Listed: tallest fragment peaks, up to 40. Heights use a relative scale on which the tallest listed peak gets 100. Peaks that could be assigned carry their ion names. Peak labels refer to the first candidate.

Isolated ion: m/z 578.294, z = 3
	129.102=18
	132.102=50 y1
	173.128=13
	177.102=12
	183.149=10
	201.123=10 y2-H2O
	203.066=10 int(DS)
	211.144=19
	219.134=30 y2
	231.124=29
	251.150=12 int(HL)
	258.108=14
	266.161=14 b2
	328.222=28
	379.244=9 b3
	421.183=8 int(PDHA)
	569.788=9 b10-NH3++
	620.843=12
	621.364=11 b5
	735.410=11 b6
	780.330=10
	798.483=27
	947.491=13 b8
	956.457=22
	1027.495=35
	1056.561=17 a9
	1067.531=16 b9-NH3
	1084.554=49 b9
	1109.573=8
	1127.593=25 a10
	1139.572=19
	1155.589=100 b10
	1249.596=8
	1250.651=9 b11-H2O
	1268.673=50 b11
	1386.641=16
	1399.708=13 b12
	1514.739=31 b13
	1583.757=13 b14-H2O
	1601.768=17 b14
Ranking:
- KHLEINPDHAIMDSL - 0.99
Mods: none | Intensity explained: 64% | Backbone bonds with an ion: 11 of 14 | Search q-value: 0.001 | Source protein: Histidine kinase/HSP90-like ATPase domain-containing protein (NEMVEDRAFT_v1g178640, A7RJ66) | Position in protein: 626-640 | Termini: one end was not made by the enzyme

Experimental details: Biological source: Nematostella vectensis. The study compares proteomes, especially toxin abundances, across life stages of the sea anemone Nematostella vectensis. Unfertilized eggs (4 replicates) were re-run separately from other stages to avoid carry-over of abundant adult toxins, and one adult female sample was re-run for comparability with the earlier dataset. The proteins underwent trypsin digestion. Measurements were performed with Q Exactive as the instrument. Peaks come from MaxQuant's processed lists, in which most multiply charged fragments are given as 1+.